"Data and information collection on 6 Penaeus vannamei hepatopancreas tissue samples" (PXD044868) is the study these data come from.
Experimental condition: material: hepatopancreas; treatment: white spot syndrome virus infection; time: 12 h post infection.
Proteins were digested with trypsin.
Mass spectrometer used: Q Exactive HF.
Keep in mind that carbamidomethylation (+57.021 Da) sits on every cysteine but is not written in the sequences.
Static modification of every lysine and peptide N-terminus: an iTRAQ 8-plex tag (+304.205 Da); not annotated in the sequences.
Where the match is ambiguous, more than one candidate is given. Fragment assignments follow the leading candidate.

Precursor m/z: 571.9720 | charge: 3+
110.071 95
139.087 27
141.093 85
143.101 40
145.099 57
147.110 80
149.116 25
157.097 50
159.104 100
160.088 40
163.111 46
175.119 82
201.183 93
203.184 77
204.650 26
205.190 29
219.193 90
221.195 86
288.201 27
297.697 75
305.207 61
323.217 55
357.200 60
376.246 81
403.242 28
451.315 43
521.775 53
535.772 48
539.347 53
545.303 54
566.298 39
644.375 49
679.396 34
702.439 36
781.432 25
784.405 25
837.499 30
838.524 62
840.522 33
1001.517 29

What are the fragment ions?
- 175.12: y_1+ +R
- 545.30: y_4+ +IQE
- 644.38: y_5+ +V
- 781.43: y_6+ +H
- 1001.52: y_8+ +GY
- 357.20: b_3++ +RHD
- 535.77: b_6++ +GYH
- 566.30: prec-NH3+++
- 110.07: immonium H

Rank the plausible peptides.
RHDGYHVIQER [almost certain, 99%]

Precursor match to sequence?
Calculated m/z: 571.9744; error: -4.2 ppm.

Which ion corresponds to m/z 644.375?
m/z 644.375: y_5+, the last 5 residues (VIQER), charge 1+.